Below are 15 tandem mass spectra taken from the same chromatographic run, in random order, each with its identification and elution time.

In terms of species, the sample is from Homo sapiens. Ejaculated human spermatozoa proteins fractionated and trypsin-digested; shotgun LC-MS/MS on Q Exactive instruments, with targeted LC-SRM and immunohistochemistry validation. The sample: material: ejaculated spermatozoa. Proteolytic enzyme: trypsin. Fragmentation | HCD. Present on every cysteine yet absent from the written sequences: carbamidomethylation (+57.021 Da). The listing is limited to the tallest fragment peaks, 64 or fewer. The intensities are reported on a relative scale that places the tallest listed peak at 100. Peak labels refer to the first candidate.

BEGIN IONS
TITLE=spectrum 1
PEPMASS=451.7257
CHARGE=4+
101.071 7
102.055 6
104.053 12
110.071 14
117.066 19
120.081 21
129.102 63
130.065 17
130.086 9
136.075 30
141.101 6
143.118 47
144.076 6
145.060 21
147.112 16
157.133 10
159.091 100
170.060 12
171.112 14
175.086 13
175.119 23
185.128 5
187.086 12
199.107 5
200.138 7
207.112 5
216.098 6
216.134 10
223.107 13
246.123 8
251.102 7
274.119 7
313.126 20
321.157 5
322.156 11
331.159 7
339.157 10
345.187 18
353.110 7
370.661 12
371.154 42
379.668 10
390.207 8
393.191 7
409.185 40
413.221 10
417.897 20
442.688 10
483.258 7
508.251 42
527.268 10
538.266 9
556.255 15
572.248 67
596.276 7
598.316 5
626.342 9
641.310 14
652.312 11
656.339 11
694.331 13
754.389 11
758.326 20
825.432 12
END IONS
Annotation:
175.119 → y1+
390.207 → y3+
527.268 → y4+
641.310 → y5+
321.157 → y5++
754.389 → y6+
825.432 → y7+
413.221 → y7++
538.266 → y9++
652.312 → y11++
171.112 → b2+
598.316 → b6+
483.258 → b5-H2O+
143.118 → a2+
331.159 → SKD internal
104.053 → immonium M
110.071 → immonium H
136.075 → immonium Y
Top hit: AVSKDPMSYALNHTNR
Reliability: secure, 99%
tR = 34.4 min

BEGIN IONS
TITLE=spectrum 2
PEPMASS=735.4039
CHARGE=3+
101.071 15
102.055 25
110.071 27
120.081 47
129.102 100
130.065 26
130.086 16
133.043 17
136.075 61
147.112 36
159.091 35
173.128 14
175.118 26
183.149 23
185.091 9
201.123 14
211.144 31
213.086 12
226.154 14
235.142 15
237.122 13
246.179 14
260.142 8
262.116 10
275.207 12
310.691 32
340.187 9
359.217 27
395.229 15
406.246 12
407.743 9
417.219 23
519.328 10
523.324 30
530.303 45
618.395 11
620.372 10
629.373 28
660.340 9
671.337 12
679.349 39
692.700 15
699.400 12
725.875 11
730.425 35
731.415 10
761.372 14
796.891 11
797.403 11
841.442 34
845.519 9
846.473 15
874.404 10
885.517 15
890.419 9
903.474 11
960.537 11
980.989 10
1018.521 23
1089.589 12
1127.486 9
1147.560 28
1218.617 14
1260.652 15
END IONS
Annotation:
147.112 → y1+
275.207 → y2+
406.246 → y3+
519.328 → y4+
618.395 → y5+
845.519 → y7+
960.537 → y8+
1089.589 → y9+
1218.617 → y10+
660.340 → y11++
841.442 → y15++
692.700 → y19+++
226.154 → b2+
523.324 → b5+
620.372 → b6+
310.691 → b6++
359.217 → b7++
407.743 → b8++
885.517 → b9+
129.102 → y1-H2O+
130.086 → y1-NH3+
671.337 → b13-H2O++
395.229 → PPSL internal
102.055 → immonium E
Top hit: KPPSLPPPATEEDNLVIMKK
Reliability: secure, 99%
tR = 53.7 min

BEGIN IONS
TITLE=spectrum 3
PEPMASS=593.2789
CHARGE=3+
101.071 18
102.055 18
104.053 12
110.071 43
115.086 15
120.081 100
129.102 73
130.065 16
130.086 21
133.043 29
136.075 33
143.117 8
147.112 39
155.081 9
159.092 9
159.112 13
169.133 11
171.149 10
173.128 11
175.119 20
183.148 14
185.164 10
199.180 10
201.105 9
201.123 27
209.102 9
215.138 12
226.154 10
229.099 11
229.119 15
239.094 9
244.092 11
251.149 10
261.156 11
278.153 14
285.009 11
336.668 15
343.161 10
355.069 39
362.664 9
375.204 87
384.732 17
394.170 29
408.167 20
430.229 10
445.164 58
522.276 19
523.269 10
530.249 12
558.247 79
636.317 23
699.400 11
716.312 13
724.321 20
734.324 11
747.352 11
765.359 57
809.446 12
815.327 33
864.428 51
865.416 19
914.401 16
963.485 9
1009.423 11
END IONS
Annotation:
147.112 → y1+
278.153 → y2+
375.204 → y3+
522.276 → y4+
636.317 → y5+
765.359 → y6+
864.428 → y7+
963.485 → y8+
445.164 → b3+
558.247 → b4+
815.327 → b6+
408.167 → b6++
914.401 → b7+
129.102 → y1-H2O+
130.086 → y1-NH3+
747.352 → y6-H2O+
133.043 → a1+
530.249 → a4+
201.105 → PM-CO internal
201.123 → VE-CO internal
229.099 → PM internal
229.119 → VE internal
244.092 → EN internal
251.149 → HI internal
343.161 → VEN internal
102.055 → immonium E
104.053 → immonium M
110.071 → immonium H
120.081 → immonium F
Top hit: CFHIPCVVENFPMK
Reliability: secure, 99%
tR = 64.9 min

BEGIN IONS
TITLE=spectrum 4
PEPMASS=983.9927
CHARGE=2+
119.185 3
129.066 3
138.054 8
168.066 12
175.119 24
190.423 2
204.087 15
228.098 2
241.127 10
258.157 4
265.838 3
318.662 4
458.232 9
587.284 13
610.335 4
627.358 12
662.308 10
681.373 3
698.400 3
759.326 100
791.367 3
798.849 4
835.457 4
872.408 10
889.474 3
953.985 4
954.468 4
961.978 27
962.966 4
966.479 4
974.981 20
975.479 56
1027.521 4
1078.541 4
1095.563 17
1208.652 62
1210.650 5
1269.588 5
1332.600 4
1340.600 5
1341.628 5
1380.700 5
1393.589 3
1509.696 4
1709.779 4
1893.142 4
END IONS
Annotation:
175.119 → y1+
627.358 → y5+
698.400 → y6+
835.457 → y7+
1095.563 → y9+
1208.652 → y10+
1380.700 → y12+
258.157 → b2+
458.232 → b4+
587.284 → b5+
759.326 → b7+
872.408 → b8+
1269.588 → b11+
1340.600 → b12+
610.335 → y5-NH3+
681.373 → y6-NH3+
1078.541 → y9-NH3+
241.127 → b2-NH3+
662.308 → b12-NH3++
974.981 → precursor-H2O++
975.479 → precursor-NH3++
Top hit: TRAEEGDIPYHAPQQVR
Reliability: secure, 99%
tR = 27.6 min

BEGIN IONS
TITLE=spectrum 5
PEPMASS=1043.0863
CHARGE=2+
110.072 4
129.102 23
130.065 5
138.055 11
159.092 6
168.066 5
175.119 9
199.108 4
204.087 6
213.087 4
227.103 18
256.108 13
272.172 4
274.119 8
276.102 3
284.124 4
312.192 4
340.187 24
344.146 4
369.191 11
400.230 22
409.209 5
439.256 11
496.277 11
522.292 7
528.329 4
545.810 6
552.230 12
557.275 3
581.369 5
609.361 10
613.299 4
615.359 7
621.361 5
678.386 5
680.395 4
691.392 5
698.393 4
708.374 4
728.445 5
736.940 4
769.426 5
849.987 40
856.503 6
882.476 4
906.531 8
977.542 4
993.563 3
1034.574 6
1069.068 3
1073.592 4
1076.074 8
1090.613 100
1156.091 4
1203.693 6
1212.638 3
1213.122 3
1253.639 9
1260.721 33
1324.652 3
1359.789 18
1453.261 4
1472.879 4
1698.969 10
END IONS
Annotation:
175.119 → y1+
400.230 → y3+
528.329 → y4+
615.359 → y5+
728.445 → y6+
856.503 → y7+
993.563 → y8+
1090.613 → y9+
545.810 → y9++
1203.693 → y10+
1260.721 → y11+
1359.789 → y12+
680.395 → y12++
1472.879 → y13+
736.940 → y13++
1698.969 → y15+
849.987 → y15++
906.531 → y16++
274.119 → b2+
613.299 → b5+
882.476 → b8+
1073.592 → y9-NH3+
256.108 → b2-H2O+
369.191 → b3-H2O+
708.374 → b6-H2O+
977.542 → b9-H2O+
1034.574 → precursor-NH3++
199.108 → PE-CO internal
227.103 → PE internal
340.187 → LPE internal
439.256 → PEIV internal
496.277 → PEIVG internal
609.361 → PEIVGI internal
691.392 → PHQLSK internal
110.072 → immonium H
159.092 → immonium W
Top hit: WSLPEIVGIPHQLSKPQR
Reliability: secure, 99%
tR = 65.2 min

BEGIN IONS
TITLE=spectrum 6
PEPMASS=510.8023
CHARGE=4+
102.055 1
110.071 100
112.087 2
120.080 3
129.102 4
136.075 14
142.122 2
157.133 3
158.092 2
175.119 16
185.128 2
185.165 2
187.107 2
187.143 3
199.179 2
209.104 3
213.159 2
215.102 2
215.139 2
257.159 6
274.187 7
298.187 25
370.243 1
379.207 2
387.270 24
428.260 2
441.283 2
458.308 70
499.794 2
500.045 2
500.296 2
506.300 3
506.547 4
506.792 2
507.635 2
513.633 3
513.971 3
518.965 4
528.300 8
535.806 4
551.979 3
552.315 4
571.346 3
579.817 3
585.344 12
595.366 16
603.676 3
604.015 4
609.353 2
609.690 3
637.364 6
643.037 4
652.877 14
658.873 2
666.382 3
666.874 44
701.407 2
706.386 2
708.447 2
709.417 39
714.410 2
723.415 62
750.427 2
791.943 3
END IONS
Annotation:
175.119 → y1+
274.187 → y2+
387.270 → y3+
458.308 → y4+
595.366 → y5+
298.187 → y5++
708.447 → y6+
750.427 → y12++
609.353 → y15+++
643.037 → y16+++
215.139 → b2+
428.260 → b4+
535.806 → b9++
585.344 → b10++
666.874 → b11++
723.415 → b12++
791.943 → b13++
528.300 → b13+++
551.979 → b14+++
158.092 → y1-NH3+
257.159 → y2-NH3+
370.243 → y3-NH3+
441.283 → y4-NH3+
714.410 → b12-H2O++
187.143 → a2+
506.300 → precursor-H2O++++
506.547 → precursor-NH3++++
157.133 → AI-CO internal
185.128 → AI internal
185.165 → IV-CO internal
209.104 → HA internal
213.159 → IV internal
102.055 → immonium E
110.071 → immonium H
112.087 → immonium R-NH3
120.080 → immonium F
136.075 → immonium Y
552.315 → b14+++ M+1
609.690 → y15+++ M+1
Top hit: LTGRLPFREVYLHAIVR
Reliability: secure, 99%
tR = 58.7 min

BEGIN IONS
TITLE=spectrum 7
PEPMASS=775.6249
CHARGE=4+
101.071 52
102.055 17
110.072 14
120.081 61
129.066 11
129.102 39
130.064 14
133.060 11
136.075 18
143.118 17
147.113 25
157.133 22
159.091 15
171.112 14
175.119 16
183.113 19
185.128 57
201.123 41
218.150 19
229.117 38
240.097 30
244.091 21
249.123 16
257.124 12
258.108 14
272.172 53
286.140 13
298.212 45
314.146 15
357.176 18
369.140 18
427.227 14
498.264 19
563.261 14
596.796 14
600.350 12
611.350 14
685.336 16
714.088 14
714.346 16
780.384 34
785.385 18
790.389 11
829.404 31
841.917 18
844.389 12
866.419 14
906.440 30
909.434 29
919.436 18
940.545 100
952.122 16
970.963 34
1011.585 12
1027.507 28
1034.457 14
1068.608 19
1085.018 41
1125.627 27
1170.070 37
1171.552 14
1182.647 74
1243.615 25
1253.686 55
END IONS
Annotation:
147.113 → y1+
218.150 → y2+
790.389 → y7+
919.436 → y8+
1034.457 → y9+
785.385 → y13++
841.917 → y14++
906.440 → y15++
970.963 → y16++
1027.507 → y17++
685.336 → y17+++
1085.018 → y18++
1170.070 → y20++
780.384 → y20+++
1243.615 → y21++
829.404 → y21+++
229.117 → b2+
357.176 → b3+
129.102 → y1-H2O+
201.123 → a2+
286.140 → GLD internal
101.071 → immonium Q
102.055 → immonium E
110.072 → immonium H
120.081 → immonium F
Top hit: LDQQEFGLDLEELERLHDESQEEVAK
Reliability: secure, 99%
tR = 66.4 min

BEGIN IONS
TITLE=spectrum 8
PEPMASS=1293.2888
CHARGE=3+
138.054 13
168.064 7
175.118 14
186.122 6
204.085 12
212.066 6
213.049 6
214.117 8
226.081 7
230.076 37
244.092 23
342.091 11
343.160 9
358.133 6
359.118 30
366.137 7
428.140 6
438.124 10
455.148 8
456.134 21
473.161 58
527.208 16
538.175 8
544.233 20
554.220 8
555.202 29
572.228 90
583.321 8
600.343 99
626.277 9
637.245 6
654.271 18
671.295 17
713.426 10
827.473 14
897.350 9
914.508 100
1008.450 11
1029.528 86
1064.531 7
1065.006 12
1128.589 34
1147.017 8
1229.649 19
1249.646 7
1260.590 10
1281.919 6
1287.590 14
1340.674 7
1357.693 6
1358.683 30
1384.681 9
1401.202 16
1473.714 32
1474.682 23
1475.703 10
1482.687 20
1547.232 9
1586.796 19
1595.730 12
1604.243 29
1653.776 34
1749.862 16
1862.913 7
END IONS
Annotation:
175.118 → y1+
600.343 → y5+
713.426 → y6+
827.473 → y7+
914.508 → y8+
1029.528 → y9+
1128.589 → y10+
1229.649 → y11+
1358.683 → y12+
1473.714 → y13+
1586.796 → y14+
1749.862 → y15+
1064.531 → y18++
1249.646 → y21++
1357.693 → y23++
1401.202 → y24++
1547.232 → y26++
230.076 → b2+
359.118 → b3+
473.161 → b4+
572.228 → b5+
671.295 → b6+
1008.450 → b17++
1260.590 → b21++
1482.687 → b25++
583.321 → y5-NH3+
1340.674 → y12-H2O+
212.066 → b2-H2O+
213.049 → b2-NH3+
342.091 → b3-NH3+
455.148 → b4-H2O+
456.134 → b4-NH3+
554.220 → b5-H2O+
555.202 → b5-NH3+
654.271 → b6-NH3+
897.350 → b8-NH3+
544.233 → a5+
1287.590 → precursor-NH3+++
186.122 → NV-CO internal
214.117 → NV internal
226.081 → NE-H2O internal
244.092 → NE internal
343.160 → ENV internal
358.133 → NEN internal
Top hit: DNENVVNEYSSELEKHQLYIDETVN[Deamidated]SNIPTNLR
Reliability: secure, 99%
tR = 66.0 min

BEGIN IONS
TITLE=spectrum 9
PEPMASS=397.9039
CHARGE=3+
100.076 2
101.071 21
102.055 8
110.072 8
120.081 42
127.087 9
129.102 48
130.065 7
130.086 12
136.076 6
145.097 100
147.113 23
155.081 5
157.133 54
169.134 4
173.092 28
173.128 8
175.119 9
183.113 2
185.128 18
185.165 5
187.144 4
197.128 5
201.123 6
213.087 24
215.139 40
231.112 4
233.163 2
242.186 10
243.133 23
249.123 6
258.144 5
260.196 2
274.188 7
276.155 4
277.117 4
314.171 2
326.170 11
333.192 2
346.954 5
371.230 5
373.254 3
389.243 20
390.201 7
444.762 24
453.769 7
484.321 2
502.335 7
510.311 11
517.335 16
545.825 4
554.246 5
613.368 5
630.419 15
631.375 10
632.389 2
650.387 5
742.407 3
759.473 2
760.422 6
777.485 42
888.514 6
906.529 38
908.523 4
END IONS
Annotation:
147.113 → y1+
276.155 → y2+
389.243 → y3+
517.335 → y4+
630.419 → y5+
777.485 → y6+
906.529 → y7+
453.769 → y7++
510.311 → y8++
545.825 → y9++
173.092 → b2+
129.102 → y1-H2O+
130.086 → y1-NH3+
258.144 → y2-H2O+
371.230 → y3-H2O+
759.473 → y6-H2O+
888.514 → y7-H2O+
444.762 → y7-H2O++
155.081 → b2-H2O+
145.097 → a2+
157.133 → AI-CO internal
185.128 → AI internal
215.139 → IE-CO internal
242.186 → LK internal
243.133 → IE internal
249.123 → EF-CO internal
277.117 → EF internal
314.171 → AIE internal
390.201 → IEF internal
502.335 → FLKL internal
102.055 → immonium E
120.081 → immonium F
Top hit: TAIEFLKLEK
Reliability: secure, 99%
tR = 56.2 min

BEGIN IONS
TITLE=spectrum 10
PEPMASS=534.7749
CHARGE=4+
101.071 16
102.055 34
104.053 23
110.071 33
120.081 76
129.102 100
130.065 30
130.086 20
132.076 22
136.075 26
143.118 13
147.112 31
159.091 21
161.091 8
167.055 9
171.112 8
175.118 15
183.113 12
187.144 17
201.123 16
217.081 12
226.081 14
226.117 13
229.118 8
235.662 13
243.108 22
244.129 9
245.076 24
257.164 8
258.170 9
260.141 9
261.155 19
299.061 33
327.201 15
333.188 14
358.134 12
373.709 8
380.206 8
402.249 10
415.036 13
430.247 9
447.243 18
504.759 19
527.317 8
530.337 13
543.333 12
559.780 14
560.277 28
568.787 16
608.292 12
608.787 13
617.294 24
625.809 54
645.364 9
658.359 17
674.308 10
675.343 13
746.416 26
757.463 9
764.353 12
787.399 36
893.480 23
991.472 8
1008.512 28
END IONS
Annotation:
147.112 → y1+
261.155 → y2+
530.337 → y4+
645.364 → y5+
746.416 → y6+
373.709 → y6++
893.480 → y7+
447.243 → y7++
1008.512 → y8+
504.759 → y8++
568.787 → y9++
625.809 → y10++
675.343 → y11++
260.141 → b2+
430.247 → b4+
543.333 → b5+
658.359 → b6+
787.399 → b7+
129.102 → y1-H2O+
130.086 → y1-NH3+
244.129 → y2-NH3+
257.164 → y4-NH3++
991.472 → y8-NH3+
559.780 → y9-H2O++
560.277 → y9-NH3++
617.294 → y10-NH3++
143.118 → GL-CO internal
171.112 → GL internal
201.123 → ID-CO internal
217.081 → TN[Deamidated] internal
229.118 → ID internal
243.108 → NQ internal
245.076 → DE internal
358.134 → NQD internal
101.071 → immonium Q
102.055 → immonium E
104.053 → immonium M
120.081 → immonium F
Top hit: MKGLIDEVNQDFTN[Deamidated]RINK
Reliability: secure, 98%
tR = 59.2 min

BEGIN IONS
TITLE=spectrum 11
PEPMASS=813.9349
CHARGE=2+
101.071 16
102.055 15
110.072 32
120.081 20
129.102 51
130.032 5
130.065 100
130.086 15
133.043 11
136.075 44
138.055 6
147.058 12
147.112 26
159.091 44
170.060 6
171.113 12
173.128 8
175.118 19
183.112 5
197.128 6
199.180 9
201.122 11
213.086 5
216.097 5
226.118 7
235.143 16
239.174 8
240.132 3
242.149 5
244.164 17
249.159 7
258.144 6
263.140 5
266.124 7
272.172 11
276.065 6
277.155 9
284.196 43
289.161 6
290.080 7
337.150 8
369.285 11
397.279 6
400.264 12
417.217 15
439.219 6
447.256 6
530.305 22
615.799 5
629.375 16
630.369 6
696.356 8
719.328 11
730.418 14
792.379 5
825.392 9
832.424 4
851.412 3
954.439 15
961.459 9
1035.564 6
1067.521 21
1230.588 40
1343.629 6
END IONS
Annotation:
147.112 → y1+
439.219 → y3+
696.356 → y5+
825.392 → y6+
954.439 → y7+
1067.521 → y8+
1230.588 → y9+
615.799 → y9++
171.113 → b2+
284.196 → b3+
397.279 → b4+
530.305 → b9++
129.102 → y1-H2O+
130.086 → y1-NH3+
258.144 → y2-H2O+
369.285 → a4+
447.256 → GLIY internal
102.055 → immonium E
136.075 → immonium Y
Top hit: LGLIYLEEKEYEK
Reliability: secure, 99%
tR = 57.6 min

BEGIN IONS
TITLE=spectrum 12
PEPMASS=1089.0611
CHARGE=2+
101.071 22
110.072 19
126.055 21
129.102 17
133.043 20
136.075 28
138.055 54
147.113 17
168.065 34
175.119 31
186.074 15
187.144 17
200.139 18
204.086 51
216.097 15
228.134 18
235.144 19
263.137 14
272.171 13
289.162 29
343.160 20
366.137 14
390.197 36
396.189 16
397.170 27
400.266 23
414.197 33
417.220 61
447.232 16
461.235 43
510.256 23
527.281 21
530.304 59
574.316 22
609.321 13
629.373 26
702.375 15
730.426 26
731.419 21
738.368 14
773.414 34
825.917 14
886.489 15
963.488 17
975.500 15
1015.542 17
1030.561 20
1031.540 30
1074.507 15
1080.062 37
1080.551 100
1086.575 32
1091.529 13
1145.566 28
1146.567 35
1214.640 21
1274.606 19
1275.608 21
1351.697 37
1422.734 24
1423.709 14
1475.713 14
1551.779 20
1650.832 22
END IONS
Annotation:
147.113 → y1+
390.197 → y3+
461.235 → y4+
574.316 → y5+
702.375 → y6+
773.414 → y7+
886.489 → y8+
1015.542 → y9+
1086.575 → y10+
1214.640 → y11+
1351.697 → y12+
1422.734 → y13+
1551.779 → y14+
1650.832 → y15+
825.917 → y15++
975.500 → y18++
228.134 → b2+
343.160 → b3+
414.197 → b4+
527.281 → b5+
963.488 → b9+
1091.529 → b10+
738.368 → b14++
129.102 → y1-H2O+
396.189 → b4-H2O+
397.170 → b4-NH3+
510.256 → b5-NH3+
609.321 → b6-NH3+
1074.507 → b10-NH3+
1145.566 → b11-NH3+
1274.606 → b12-NH3+
101.071 → a1+
200.139 → a2+
1080.062 → precursor-H2O++
1080.551 → precursor-NH3++
110.072 → immonium H
1146.567 → b11-NH3+ M+1
1275.608 → b12-NH3+ M+1
Top hit: QVDAIVEAHQAEIAQLANEK
Reliability: secure, 99%
tR = 57.3 min

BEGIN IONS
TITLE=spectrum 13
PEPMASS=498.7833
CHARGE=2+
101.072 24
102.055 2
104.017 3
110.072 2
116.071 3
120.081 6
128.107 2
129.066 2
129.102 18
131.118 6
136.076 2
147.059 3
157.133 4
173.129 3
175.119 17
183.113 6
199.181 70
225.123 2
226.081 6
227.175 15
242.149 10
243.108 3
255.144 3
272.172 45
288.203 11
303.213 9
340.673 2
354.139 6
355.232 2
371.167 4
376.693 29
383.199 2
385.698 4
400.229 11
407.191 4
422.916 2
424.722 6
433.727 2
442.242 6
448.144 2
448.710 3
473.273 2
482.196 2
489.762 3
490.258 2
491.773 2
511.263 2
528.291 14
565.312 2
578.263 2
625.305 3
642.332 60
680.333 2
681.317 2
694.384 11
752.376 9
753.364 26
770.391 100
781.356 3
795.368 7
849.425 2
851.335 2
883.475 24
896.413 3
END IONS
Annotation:
175.119 → y1+
272.172 → y2+
400.229 → y3+
528.291 → y4+
642.332 → y5+
770.391 → y6+
385.698 → y6++
883.475 → y7+
442.242 → y7++
227.175 → b2+
355.232 → b3+
255.144 → y2-NH3+
511.263 → y4-NH3+
625.305 → y5-NH3+
753.364 → y6-NH3+
433.727 → y7-NH3++
199.181 → a2+
242.149 → LQ internal
243.108 → QN internal
371.167 → QNQ internal
101.072 → immonium Q
Top hit: ILQNQQPR
Reliability: secure, 99%
tR = 6.8 min

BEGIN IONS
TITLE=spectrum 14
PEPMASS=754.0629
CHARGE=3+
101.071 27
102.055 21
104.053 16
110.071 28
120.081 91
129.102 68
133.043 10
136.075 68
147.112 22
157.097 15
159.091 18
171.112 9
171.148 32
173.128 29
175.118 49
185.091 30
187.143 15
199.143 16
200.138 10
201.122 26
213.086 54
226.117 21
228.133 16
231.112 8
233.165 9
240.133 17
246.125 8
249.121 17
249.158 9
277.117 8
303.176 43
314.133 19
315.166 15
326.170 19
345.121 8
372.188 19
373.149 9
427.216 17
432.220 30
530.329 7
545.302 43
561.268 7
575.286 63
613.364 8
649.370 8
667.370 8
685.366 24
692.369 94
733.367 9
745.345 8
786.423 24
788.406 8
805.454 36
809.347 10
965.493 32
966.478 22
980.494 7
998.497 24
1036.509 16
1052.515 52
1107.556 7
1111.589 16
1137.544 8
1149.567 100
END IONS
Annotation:
175.118 → y1+
303.176 → y2+
432.220 → y3+
545.302 → y4+
692.369 → y5+
805.454 → y6+
965.493 → y7+
1052.515 → y8+
1149.567 → y9+
575.286 → y9++
372.188 → b3+
786.423 → b7+
1111.589 → b10+
240.133 → b2-H2O+
667.370 → b6-H2O+
980.494 → b9-H2O+
102.055 → a1+
157.097 → PS-CO internal
173.128 → VT-CO internal
185.091 → PS internal
201.122 → VT internal
213.086 → PD internal
314.133 → TPD internal
315.166 → NVT internal
326.170 → PDL internal
345.121 → PSC internal
427.216 → ITPD internal
101.071 → immonium Q
120.081 → immonium F
133.043 → immonium C(cam)
Top hit: EKNVTITPDLPSCIFLEQR
Reliability: secure, 99%
tR = 66.0 min

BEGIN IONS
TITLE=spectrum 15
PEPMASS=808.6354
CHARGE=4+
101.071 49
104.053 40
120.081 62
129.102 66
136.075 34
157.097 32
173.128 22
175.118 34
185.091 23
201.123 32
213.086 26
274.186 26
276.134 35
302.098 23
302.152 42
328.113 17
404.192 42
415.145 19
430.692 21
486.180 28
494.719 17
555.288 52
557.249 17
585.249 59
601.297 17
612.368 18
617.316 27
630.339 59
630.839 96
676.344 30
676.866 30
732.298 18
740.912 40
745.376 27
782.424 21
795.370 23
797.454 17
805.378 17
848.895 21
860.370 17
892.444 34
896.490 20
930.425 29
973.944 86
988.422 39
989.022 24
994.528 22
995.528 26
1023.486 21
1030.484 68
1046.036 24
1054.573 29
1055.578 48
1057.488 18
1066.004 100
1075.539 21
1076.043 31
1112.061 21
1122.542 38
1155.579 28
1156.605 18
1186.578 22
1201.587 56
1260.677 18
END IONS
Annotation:
404.192 → y3+
617.316 → y5+
745.376 → y6+
892.444 → y7+
1023.486 → y8+
805.378 → y13++
848.895 → y14++
930.425 → y15++
973.944 → y16++
1030.484 → y17++
1066.004 → y18++
1122.542 → y19++
1186.578 → y20++
185.091 → b2+
415.145 → b4+
486.180 → b5+
585.249 → b6+
860.370 → b8+
988.422 → b9+
129.102 → y1-H2O+
1057.488 → y18-NH3++
157.097 → a2+
173.128 → LS-CO internal
201.123 → LS internal
213.086 → PD internal
276.134 → FQ internal
302.098 → DDA internal
328.113 → PDD internal
101.071 → immonium Q
104.053 → immonium M
120.081 → immonium F
136.075 → immonium Y
Top hit: SPDDAVFQQIALSYSKENSQMFQGRPCK
Reliability: secure, 98%
tR = 64.9 min